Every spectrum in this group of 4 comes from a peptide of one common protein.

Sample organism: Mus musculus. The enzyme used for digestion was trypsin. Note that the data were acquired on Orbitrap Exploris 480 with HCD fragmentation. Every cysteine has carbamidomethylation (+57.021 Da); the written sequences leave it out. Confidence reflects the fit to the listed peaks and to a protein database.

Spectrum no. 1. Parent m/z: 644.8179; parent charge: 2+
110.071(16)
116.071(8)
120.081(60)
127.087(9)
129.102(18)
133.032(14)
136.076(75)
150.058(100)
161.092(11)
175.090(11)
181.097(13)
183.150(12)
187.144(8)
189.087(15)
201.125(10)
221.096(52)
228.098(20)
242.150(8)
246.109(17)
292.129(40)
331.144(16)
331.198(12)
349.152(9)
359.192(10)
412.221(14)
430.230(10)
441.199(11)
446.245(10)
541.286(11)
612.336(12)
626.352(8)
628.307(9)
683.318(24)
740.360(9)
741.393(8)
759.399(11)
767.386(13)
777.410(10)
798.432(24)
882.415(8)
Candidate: STGLAFSLYQAM, probability 0.99
Labelled peaks: 120.081: imm. F; 136.076: imm. Y; 150.058: y1; 161.092: a2; 189.087: b2; 201.125: internal-SL; 221.096: y2; 228.098: b3-H2O; 242.150: internal-GLA; 246.109: b3; 292.129: internal-YQ; 331.144: y3-H2O; 331.198: a4; 349.152: y3; 359.192: b4; 412.221: b5-H2O; 430.230: b5; 759.399: b8-H2O; 777.410: b8

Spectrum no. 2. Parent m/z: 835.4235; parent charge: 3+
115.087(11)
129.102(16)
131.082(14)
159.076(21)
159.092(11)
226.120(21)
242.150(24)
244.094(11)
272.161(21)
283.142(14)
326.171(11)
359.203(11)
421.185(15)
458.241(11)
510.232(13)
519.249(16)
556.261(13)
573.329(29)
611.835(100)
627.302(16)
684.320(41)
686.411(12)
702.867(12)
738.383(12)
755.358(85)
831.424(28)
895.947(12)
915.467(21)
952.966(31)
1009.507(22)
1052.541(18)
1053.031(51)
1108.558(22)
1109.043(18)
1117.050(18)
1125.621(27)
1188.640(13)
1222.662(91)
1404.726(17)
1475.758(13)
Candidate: SALQSINEWASQ[Deamidated]TTDGKLPEVTK, probability 0.95
Labelled peaks: 129.102: y1-H2O; 131.082: a2; 159.076: b2; 159.092: imm. W; 272.161: b3; 326.171: internal-PEV; 573.329: y5; 686.411: y6; 702.867: y13++; 738.383: y14++; 831.424: y15++; 895.947: y16++; 952.966: y17++; 1009.507: y18++; 1053.031: y19++; 1117.050: y20++; 1188.640: y11; 1404.726: y13; 1475.758: y14

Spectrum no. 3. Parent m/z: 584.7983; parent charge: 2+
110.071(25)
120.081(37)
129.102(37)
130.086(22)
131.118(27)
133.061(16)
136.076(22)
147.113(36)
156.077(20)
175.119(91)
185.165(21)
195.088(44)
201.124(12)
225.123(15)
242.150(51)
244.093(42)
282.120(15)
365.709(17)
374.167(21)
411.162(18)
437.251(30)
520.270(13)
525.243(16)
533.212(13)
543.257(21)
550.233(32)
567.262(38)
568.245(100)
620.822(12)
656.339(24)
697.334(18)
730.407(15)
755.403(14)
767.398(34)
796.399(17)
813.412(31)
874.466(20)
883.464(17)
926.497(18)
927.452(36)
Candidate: LQMVEMPLAH, probability 0.99
Labelled peaks: 110.071: imm. H; 156.077: y1; 225.123: b2-NH3; 242.150: b2; 437.251: y4; 697.334: y6; 796.399: y7

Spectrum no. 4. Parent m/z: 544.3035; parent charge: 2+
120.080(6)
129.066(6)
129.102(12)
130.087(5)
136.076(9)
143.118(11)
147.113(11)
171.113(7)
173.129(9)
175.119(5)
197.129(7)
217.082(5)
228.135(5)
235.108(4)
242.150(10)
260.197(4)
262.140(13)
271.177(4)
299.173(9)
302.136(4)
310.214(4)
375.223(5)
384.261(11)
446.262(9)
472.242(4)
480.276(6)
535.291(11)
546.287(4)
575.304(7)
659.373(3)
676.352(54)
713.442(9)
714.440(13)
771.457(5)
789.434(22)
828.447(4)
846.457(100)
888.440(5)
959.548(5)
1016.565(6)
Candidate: AGLGLTEAIDK, probability 0.99
Labelled peaks: 129.066: b2; 129.102: y1-H2O; 130.087: y1-NH3; 143.118: internal-GL-CO; 147.113: y1; 171.113: internal-GL; 228.135: internal-GLG; 242.150: b3; 262.140: y2; 271.177: a4; 299.173: b4; 302.136: internal-TEA; 375.223: y3; 446.262: y4; 480.276: y9++; 575.304: y5; 676.352: y6; 789.434: y7; 828.447: y8-H2O; 846.457: y8; 959.548: y9; 1016.565: y10

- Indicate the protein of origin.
  Serpin H1 (Serpinh1, P19324).

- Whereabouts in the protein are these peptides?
  STGLAFSLYQAM (46-57), SALQSINEWASQTTDGKLPEVTK (167-189), LQMVEMPLAH (252-261), AGLGLTEAIDK (321-331).

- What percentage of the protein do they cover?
  56/417 residues (13%).